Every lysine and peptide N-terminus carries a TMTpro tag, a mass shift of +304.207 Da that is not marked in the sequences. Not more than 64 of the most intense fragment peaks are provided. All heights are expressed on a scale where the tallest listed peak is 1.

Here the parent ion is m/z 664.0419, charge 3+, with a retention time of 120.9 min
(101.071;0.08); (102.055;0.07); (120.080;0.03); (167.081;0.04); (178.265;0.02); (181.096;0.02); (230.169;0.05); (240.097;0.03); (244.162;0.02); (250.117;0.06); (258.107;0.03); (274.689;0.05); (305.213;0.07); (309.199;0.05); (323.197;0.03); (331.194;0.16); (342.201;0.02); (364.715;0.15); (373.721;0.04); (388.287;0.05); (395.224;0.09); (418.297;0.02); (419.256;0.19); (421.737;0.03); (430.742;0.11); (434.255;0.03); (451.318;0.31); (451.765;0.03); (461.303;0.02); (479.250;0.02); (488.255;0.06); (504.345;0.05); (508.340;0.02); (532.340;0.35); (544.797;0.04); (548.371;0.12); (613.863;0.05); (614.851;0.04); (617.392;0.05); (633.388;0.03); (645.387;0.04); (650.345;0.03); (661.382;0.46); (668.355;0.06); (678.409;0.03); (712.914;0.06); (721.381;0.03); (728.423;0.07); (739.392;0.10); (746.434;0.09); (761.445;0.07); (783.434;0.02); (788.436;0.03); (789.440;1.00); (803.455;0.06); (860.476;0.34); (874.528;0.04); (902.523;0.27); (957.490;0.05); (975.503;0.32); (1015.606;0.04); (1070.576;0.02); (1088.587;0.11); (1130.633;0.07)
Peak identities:
789.440 → b(4)
661.382 → b(3)
532.340 → b(2)
860.476 → y(6)-H2O
975.503 → y(7)
451.318 → y(1)
902.523 → b(5)
419.256 → b(1)
548.371 → y(2)
1088.587 → y(8)
430.742 → y(6)-H2O^2
746.434 → y(4)-H2O
101.071 → Q immonium
305.213 → whole tag
761.445 → a(4)
102.055 → E immonium
803.455 → y(5)-H2O
488.255 → y(7)^2
957.490 → y(7)-H2O
617.392 → y(3)-H2O
504.345 → a(2)
309.199 → y(3)-H2O^2
274.689 → y(2)^2
544.797 → y(8)^2
874.528 → a(5)
1015.606 → b(6)
373.721 → y(4)-H2O^2
258.107 → internal EQ
240.097 → internal EQ-H2O
633.388 → a(3)
721.381 → y(11)-NH3^2
1070.576 → y(8)-H2O
479.250 → y(7)-H2O^2
Top candidate: NLEQILN[Ammonia-loss]GGESPK
Est. probability: 75%
Lower-ranked matches: another sequence or form 25%
Precursor neutral mass: 1989.104 Da

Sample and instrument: Conditions of this sample: fraction: 1. Cleaved with trypsin. Method used for fragmentation: HCD.